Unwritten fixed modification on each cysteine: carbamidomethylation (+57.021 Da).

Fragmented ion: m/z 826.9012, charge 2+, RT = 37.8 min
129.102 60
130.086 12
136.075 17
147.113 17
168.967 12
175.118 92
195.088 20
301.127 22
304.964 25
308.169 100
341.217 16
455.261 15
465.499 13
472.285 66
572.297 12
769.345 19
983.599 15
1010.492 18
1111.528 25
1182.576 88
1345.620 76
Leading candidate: LGHYATQLQSTYDR (confidence 90%)
PTMs: none; Molecular formula: C72H109N21O24; Precursor error: -4.6 ppm; Bond coverage: 6 of 13; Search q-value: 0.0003; Protein: Signal transducer and activator of transcription 5B (Stat5b, P42232); Observed mass: 1651.788 Da
Assignments:
129.102 60 unknown
130.086 12 unknown
136.075 17 immonium Y
147.113 17 unknown
168.967 12 unknown
175.118 92 y_1
195.088 20 int. GH
301.127 22 int. HY
304.964 25 unknown
308.169 100 b_3
341.217 16 unknown
455.261 15 unknown
465.499 13 unknown
472.285 66 unknown
572.297 12 unknown
769.345 19 y_6
983.599 15 unknown
1010.492 18 y_8
1111.528 25 y_9
1182.576 88 y_10
1345.620 76 y_11

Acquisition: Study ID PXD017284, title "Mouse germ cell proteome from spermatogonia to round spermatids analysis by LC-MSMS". The sample was prepared from Mus musculus. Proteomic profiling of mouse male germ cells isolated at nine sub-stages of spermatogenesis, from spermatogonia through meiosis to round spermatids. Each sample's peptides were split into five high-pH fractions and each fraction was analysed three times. The proteins were cleaved with trypsin. Measured on Q Exactive HF (HCD).